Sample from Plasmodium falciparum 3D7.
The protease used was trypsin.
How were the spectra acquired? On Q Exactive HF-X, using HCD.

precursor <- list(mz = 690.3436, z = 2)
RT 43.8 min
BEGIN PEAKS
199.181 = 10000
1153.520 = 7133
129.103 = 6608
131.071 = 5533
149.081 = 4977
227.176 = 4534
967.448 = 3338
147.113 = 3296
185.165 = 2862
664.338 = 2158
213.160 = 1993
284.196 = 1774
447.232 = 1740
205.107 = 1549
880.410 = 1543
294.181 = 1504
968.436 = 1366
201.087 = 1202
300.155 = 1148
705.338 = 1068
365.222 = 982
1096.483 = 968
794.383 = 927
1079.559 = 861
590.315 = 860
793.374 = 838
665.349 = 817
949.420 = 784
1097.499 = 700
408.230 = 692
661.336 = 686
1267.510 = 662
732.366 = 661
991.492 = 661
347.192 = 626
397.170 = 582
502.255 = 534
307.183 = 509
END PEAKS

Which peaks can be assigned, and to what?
{"129.103": "y1-H2O", "147.113": "y1", "199.181": "a2", "227.176": "b2", "284.196": "b3", "294.181": "y2", "300.155": "internal-LGE", "365.222": "y3", "664.338": "y7", "793.374": "y8", "880.410": "y9", "949.420": "y10-H2O", "967.448": "y10", "1096.483": "y11", "1153.520": "y12"}

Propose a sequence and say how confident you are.
* LLGESSEGGANAFK (prob. 0.99)

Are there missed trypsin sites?
Zero.

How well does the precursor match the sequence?
Compared with the calculated m/z (690.3437), the error amounts to -0.2 ppm.

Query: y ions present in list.
y1, y2, y3, y7, y8, y9, y10, y11 and y12.